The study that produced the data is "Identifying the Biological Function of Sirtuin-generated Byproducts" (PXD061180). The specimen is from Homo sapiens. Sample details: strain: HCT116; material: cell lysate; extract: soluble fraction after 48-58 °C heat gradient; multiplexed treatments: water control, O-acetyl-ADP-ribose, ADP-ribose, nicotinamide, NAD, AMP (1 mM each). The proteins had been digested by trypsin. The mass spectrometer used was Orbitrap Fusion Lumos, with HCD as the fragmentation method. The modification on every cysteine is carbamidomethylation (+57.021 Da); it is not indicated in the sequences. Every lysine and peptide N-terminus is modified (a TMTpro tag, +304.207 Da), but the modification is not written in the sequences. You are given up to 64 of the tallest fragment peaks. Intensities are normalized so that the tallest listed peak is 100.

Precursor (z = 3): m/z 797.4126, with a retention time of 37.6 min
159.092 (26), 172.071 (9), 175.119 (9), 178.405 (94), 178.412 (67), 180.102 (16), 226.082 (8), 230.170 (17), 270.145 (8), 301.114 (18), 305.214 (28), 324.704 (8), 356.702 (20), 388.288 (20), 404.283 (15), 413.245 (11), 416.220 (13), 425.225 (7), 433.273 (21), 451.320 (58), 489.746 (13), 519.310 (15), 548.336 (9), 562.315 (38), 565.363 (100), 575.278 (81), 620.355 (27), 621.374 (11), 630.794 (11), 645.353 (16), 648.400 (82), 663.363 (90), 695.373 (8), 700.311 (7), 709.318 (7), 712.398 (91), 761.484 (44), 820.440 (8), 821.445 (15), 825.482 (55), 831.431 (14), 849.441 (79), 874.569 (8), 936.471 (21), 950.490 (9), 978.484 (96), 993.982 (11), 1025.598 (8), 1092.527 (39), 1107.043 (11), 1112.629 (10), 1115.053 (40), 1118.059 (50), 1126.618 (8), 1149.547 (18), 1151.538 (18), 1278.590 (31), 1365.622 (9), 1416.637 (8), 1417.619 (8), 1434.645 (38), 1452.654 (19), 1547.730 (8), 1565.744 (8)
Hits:
- QETWENGESSLIM(ox)NK - confident, 99%
Mods: oxidation on M13 | Monoisotopic mass: 2389.2081 Da | Intensity explained: 65% | Species: Homo sapiens | Neutral mass: 2389.216 Da | Residues the ladder does not order: none
What each peak is:
  565.363 y2+
  978.484 b5+
  712.398 y3+
  663.363 b3+
  648.400 y3-CH4SO+
  849.441 b4+
  451.320 y1+
  825.482 y4+
  761.484 y4-CH4SO+
  1092.527 b6+
  1434.645 b10-H2O+
  562.315 b2+
  1278.590 b8+
  305.214 whole tag
  159.092 imm. W
  433.273 b1+
  356.702 y3++
  1452.654 b10+
  301.114 int(ENG)
  1149.547 b7+
  645.353 b3-H2O+
  821.445 a4+
  831.431 b4-H2O+
  413.245 y4++
  1112.629 y7+
  548.336 y2-NH3+
  1365.622 b9+
  172.071 int(NG)
  950.490 a5+
  1025.598 y6+
  695.373 y3-NH3+
  1547.730 b11-H2O+
  1565.744 b11+
  324.704 y3-CH4SO++
  874.569 y5-CH4SO+